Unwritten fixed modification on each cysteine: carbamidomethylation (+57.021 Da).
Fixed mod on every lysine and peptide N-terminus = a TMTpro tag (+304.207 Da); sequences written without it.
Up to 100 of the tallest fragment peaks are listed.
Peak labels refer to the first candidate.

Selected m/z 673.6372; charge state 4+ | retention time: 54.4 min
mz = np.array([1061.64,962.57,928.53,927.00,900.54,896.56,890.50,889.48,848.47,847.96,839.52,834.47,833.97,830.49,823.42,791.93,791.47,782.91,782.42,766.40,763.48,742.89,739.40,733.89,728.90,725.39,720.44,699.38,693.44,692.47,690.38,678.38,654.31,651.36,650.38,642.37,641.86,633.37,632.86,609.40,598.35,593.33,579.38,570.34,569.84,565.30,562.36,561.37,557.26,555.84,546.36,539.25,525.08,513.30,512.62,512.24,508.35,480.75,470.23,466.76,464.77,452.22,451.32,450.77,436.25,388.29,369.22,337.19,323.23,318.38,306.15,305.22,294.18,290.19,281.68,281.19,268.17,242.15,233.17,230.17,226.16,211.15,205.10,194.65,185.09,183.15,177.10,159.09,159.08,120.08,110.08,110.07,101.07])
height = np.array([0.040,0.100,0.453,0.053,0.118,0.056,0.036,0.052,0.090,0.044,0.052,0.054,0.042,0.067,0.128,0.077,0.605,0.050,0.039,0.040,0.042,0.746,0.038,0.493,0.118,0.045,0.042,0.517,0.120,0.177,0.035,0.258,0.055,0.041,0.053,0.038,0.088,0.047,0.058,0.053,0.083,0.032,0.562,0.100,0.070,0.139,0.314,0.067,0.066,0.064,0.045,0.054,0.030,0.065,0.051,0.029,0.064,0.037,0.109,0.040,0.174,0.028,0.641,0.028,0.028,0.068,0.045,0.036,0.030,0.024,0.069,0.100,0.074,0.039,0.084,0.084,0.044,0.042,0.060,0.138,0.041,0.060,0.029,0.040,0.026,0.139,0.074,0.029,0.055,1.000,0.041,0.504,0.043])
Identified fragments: y1 451.32; y1^2 226.16; y2 579.38; y2^2 290.19; y3 692.47; y4 839.52; y5 896.56; y13^2 833.97; b1 436.25; b2 565.30; b3 678.38; b4 791.47; b5 928.53; b5^2 464.77; b6^2 513.30; b7^2 569.84; b8^2 598.35; b9^2 641.86; b10^2 699.38; b11^2 742.89; b13^2 847.96; b15^2 927.00; y2-H2O 561.37; y2-NH3 562.36; y2-NH3^2 281.68; b9-H2O^2 632.86; b10-H2O^2 690.38; b11-H2O^2 733.89; b12-H2O^2 782.42; b14-H2O^2 889.48; a3 650.38; a4 763.48; int(TG) 159.08; int(GF-CO) 177.10; int(PL-CO) 183.15; int(SP) 185.09; int(GF) 205.10; int(PL) 211.15; int(LQ) 242.15; int(PLG) 268.17; int(TGF) 306.15; int(PITG) 369.22; int(PLGSD) 470.23; int(PLGSDS) 557.26; immonium Q 101.07; immonium H 110.07; immonium F 120.08; intact tag 305.22; b12-H2O^2 13C 782.91; y13^2 13C 834.47
Candidate: MELLHPLGSDSPITGFLQK 99%
Mods: only the fixed ones
Molecular formula: C110[13C]14H201N25[15N]4O34S
Theoretical neutral mass: 2690.4963 Da
Intensity explained: 78%
Cleavages seen: 17 of 18
Protein match: Methylmalonyl-CoA epimerase, mitochondrial (Mcee, Q9D1I5)
Probably co-isolated: GAFADGHVLELLVGYR (3+, m/z 674.38): y6 720.44; b5 766.40; y8 962.57; y9 1061.64

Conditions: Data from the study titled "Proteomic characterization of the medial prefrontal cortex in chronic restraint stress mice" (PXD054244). The sample is from Mus musculus. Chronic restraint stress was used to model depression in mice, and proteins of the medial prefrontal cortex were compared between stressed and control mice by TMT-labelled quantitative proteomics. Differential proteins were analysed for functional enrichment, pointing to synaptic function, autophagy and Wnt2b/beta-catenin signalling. Experimental condition: material: medial prefrontal cortex. Proteins were cut into peptides with trypsin. The instrument used was Orbitrap Fusion Lumos.